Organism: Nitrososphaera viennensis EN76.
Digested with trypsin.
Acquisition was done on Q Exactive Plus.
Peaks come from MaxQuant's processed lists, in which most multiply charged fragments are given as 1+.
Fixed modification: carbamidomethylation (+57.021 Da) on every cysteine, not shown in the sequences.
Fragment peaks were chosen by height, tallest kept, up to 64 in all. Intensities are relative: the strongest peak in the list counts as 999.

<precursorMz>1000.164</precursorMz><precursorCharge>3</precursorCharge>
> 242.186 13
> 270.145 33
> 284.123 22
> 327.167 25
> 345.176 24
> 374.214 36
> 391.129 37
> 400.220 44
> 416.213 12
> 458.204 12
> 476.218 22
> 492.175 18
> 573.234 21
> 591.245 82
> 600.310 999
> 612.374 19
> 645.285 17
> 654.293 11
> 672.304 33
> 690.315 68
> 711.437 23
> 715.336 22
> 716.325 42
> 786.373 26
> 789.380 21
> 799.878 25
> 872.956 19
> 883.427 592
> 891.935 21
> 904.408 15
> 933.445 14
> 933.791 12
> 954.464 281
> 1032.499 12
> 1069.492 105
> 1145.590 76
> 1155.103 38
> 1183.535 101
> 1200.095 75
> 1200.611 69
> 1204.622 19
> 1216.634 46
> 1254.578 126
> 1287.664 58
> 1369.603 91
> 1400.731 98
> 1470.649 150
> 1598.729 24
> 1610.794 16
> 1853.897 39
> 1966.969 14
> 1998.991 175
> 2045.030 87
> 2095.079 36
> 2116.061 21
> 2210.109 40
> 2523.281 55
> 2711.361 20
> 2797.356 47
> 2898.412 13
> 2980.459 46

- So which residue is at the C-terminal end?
  Residue: arginine (R).

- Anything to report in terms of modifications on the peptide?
  The answer is no.

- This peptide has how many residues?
  Peptide length = 29 residues.

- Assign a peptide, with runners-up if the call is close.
  VTSGMDVVDKIAALKTDANDAPADPEQAR
Chance of being right: 99%

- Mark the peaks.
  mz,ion
600.31,y5
883.43,y8
954.46,y9
1470.65,y14
1254.58,y12
1069.49,y10
1183.54,y11
1400.73,b14
1369.60,y13
2045.03,b20
591.25,b6
1145.59,b11
1200.10,b24++
690.32,b7
1287.66,b13
2523.28,y24
1216.63,b12
2210.11,y21
1853.90,y18
1155.10,y22++
391.13,int SGMD
2095.08,y20
374.21,y3
672.30,b7-H2O
270.15,b3-H2O
786.37,y7
327.17,b4-H2O
799.88,y15++
345.18,b4
1598.73,y15
284.12,int DAP
476.22,b5
715.34,y6
789.38,b8
573.23,b6-H2O
2116.06,b21
891.94,y17++
2711.36,y26
872.96,b17++
1204.62,y23++
904.41,b9
1966.97,y19
242.19,int KI
458.20,b5-H2O
1032.50,b10
416.21,int KTDA